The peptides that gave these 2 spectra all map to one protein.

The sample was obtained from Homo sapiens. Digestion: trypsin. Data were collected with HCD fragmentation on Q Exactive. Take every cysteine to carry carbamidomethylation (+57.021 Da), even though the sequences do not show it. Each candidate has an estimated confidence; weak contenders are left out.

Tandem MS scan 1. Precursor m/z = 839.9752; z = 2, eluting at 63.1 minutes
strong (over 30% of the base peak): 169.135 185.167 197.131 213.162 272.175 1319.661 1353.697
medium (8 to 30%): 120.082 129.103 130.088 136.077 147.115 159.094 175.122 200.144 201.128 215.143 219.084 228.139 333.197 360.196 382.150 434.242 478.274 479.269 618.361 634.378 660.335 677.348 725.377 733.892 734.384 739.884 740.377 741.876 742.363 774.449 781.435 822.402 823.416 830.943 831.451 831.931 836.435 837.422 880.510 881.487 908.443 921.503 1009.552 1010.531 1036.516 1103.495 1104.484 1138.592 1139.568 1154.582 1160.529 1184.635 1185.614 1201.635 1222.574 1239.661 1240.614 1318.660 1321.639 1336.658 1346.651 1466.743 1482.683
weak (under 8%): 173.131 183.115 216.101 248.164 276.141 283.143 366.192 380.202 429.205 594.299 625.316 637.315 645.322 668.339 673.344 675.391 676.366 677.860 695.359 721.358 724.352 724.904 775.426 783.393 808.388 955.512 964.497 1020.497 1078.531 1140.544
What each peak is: immonium F = 120.082 | y(1)-H2O = 129.103 | y(1)-NH3 = 130.088 | immonium Y = 136.077 | y(1) = 147.115 | a(2) = 185.167 | y(2)-NH3 = 201.128 | b(2) = 213.162 | y(4) = 478.274 | y(5) = 634.378 | y(11)-H2O 2+ = 668.339 | y(11) 2+ = 677.348 | y(12)-NH3 2+ = 725.377 | y(12) 2+ = 733.892 | y(6) = 781.435 | parent-H2O 2+ = 830.943 | parent-NH3 2+ = 831.451 | y(7) = 880.510 | y(8) = 1009.552 | y(9) = 1138.592 | b(10)-NH3 = 1184.635 | b(10) = 1201.635 | y(10) = 1239.661 | y(11)-NH3 = 1336.658 | y(11) = 1353.697 | y(12) = 1466.743
Candidate: LVINTEEVFRPYAK
How sure: very high

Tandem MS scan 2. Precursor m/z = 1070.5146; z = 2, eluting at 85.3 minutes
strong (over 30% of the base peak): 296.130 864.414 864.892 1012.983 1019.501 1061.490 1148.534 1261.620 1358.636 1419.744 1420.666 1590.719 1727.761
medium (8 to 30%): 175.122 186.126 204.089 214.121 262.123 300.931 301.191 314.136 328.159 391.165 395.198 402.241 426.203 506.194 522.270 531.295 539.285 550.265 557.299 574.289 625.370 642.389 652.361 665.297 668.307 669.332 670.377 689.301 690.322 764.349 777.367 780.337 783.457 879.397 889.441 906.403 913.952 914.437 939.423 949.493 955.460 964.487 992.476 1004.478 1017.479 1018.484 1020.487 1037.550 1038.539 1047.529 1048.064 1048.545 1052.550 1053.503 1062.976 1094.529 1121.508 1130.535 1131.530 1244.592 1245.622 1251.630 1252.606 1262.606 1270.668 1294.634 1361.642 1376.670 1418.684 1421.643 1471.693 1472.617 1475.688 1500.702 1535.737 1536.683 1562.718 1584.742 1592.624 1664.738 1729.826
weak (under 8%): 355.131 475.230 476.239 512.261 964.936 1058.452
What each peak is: y(1) = 175.122 | b(3)-H2O = 296.130 | b(3) = 314.136 | b(4)-H2O = 395.198 | y(3) = 402.241 | a(5) = 522.270 | y(4) = 531.295 | b(5) = 550.265 | b(6) = 665.297 | y(6) = 777.367 | b(7) = 780.337 | y(14) 2+ = 864.414 | b(8) = 879.397 | y(7) = 906.403 | y(15) 2+ = 913.952 | y(16)-H2O 2+ = 955.460 | a(9) = 964.487 | b(9) = 992.476 | y(17)-NH3 2+ = 1004.478 | y(17) 2+ = 1012.983 | y(8) = 1019.501 | parent-H2O 2+ = 1061.490 | b(10) = 1121.508 | y(9)-H2O = 1130.535 | y(9)-H2O isotope = 1131.530 | y(9) = 1148.534 | y(10)-NH3 = 1244.592 | y(10) = 1261.620 | y(12) = 1475.688 | y(13) = 1590.719 | y(14) = 1727.761
Candidate: DPTVHDDVLELEMDELNR
How sure: very high

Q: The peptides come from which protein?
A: DNA-dependent protein kinase catalytic subunit (PRKDC, P78527).